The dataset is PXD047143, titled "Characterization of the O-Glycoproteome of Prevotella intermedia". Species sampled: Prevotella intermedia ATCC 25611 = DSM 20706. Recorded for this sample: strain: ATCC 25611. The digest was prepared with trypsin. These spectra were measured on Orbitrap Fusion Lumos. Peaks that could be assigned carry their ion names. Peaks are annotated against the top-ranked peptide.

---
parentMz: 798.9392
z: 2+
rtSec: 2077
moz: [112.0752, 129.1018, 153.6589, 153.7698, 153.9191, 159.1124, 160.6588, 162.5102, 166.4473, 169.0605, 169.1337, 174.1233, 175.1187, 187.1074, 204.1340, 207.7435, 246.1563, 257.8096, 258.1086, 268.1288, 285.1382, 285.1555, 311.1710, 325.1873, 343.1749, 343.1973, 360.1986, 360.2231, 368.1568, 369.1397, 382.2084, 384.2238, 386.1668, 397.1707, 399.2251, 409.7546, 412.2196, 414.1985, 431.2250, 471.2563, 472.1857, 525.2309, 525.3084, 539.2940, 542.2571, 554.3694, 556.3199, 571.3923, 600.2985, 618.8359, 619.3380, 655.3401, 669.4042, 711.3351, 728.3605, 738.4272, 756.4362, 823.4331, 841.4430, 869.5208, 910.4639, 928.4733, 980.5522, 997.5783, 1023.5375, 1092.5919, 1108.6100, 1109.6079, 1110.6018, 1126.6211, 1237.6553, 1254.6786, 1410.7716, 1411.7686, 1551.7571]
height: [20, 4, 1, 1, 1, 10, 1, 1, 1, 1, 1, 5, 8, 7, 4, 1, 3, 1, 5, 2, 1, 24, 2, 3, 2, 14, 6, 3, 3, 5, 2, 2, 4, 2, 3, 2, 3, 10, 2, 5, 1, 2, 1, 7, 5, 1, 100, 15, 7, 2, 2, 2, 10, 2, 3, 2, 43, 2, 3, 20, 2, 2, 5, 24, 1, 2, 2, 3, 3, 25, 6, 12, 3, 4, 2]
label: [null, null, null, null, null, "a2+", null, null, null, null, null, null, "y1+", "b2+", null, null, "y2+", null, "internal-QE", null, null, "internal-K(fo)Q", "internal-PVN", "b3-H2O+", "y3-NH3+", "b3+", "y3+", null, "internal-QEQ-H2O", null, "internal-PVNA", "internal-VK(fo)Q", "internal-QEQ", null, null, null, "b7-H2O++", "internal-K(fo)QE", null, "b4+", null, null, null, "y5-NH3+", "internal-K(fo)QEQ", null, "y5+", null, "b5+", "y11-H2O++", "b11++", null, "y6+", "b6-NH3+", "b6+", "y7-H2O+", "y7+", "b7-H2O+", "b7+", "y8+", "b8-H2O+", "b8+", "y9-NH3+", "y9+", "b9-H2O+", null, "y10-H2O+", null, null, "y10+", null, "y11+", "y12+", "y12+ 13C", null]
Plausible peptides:
1. SVK(fo)QEQLSIPVNAR (tentative, 45%)
2. SVK(fo)QEQISIPVNAR (tentative, 45%)
These differ only by I and L, which have the same mass.
Precursor neutral mass: 1595.864 Da